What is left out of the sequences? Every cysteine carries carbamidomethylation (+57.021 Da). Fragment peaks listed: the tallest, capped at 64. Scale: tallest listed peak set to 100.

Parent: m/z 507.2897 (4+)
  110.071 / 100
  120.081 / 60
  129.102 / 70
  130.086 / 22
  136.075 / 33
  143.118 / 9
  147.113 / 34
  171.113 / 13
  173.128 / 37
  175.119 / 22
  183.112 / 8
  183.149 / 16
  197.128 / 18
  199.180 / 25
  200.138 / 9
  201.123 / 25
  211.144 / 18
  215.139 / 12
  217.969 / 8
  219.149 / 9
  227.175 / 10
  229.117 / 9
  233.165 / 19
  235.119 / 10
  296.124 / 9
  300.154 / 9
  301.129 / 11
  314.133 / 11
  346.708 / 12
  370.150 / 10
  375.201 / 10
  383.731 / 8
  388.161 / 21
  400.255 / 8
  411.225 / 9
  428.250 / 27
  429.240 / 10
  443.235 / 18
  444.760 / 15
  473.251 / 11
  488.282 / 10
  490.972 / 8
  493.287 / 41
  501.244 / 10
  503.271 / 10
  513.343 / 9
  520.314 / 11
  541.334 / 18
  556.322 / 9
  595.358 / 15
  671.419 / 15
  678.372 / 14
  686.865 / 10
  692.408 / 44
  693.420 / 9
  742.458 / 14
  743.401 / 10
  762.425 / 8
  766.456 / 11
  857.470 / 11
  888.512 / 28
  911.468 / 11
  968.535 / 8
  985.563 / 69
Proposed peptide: KADLILSYHPPIFRPMK, probability 99%
Molecular formula: C96H152N24O22S; Share of listed intensity explained: 70%; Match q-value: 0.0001; Precursor neutral mass: 2025.130 Da
Marked peaks: {"110.071": "imm(H)", "120.081": "imm(F)", "129.102": "y1-H2O", "130.086": "y1-NH3", "136.075": "imm(Y)", "147.113": "y1", "173.128": "int LS-CO", "183.112": "b2-NH3", "183.149": "int PI-CO", "199.180": "int LI-CO", "200.138": "b2", "201.123": "int LS", "211.144": "int PI", "227.175": "int LI", "229.117": "int DL", "235.119": "int HP", "300.154": "int ADL", "301.129": "int YH", "370.150": "int SYH-H2O", "375.201": "y3", "388.161": "int SYH", "400.255": "a4", "411.225": "b4-NH3", "428.250": "b4", "429.240": "y10+++", "444.760": "y7++", "493.287": "y8++", "501.244": "int LSYH", "513.343": "a5", "541.334": "b5", "678.372": "y5", "686.865": "y11++", "743.401": "y12++", "888.512": "y7", "968.535": "y8-NH3", "985.563": "y8"}

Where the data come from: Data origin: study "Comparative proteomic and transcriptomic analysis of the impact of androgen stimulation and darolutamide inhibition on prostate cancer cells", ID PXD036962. Biological source: Homo sapiens. The proteins underwent trypsin digestion. Tandem mass spectra were obtained on Q Exactive Plus by means of HCD fragmentation.